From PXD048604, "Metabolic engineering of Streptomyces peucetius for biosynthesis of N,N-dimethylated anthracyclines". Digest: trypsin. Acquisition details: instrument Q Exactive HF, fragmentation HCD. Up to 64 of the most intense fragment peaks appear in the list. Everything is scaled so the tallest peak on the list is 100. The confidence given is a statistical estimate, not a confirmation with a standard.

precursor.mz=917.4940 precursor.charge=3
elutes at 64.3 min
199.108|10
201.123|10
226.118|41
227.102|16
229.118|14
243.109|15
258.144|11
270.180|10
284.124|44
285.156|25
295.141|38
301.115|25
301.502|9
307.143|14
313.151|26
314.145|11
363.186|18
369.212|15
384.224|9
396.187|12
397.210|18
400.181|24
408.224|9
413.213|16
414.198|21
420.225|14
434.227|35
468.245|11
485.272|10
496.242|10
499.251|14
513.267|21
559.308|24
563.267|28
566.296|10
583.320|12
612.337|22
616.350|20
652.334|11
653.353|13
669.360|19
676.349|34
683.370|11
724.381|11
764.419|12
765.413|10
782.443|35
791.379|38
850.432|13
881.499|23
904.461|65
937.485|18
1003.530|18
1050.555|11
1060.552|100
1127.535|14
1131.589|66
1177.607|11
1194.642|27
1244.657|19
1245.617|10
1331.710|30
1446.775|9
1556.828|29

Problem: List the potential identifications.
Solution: LDGQVVGIVANQPQSLAGVLDIEASEK (confident, 99%)

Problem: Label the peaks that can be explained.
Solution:
a2 201.123
internal-QP 226.118
b2 229.118
internal-NQ 243.109
a3 258.144
internal-VGI 270.180
internal-GQV 285.156
internal-PQS-H2O 295.141
internal-DGQ 301.115
internal-PQS 313.151
internal-ANQ 314.145
y3 363.186
internal-GQVV 384.224
y7^2+ 396.187
internal-DGQV 400.181
internal-VANQ 413.213
b4 414.198
y4 434.227
a5 485.272
b5-NH3 496.242
b5 513.267
y5 563.267
y11^2+ 566.296
b6 612.337
b7-NH3 652.334
b7 669.360
y6 676.349
b8-H2O 764.419
b8-NH3 765.413
b8 782.443
y7 791.379
b9 881.499
y8 904.461
y9 1003.530
y10 1060.552
y11 1131.589
b12-NH3 1177.607
b12 1194.642
y12 1244.657
y13 1331.710
y15 1556.828

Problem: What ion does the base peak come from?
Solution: Ion: y10. m/z: 1060.552. Corresponds to the last 10 residues (GVLDIEASEK), charge 1+.

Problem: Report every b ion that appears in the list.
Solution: b2, b4, b5, b6, b7, b8, b9 and b12.

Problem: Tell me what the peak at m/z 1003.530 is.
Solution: Peak at m/z 1003.530, assigned y9: the last 9 residues (VLDIEASEK), charge 1+.

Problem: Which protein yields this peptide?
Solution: Acyl-CoA carboxylase subunit beta (OGH68_26200, A0ABY6IC74), residues 327 to 353.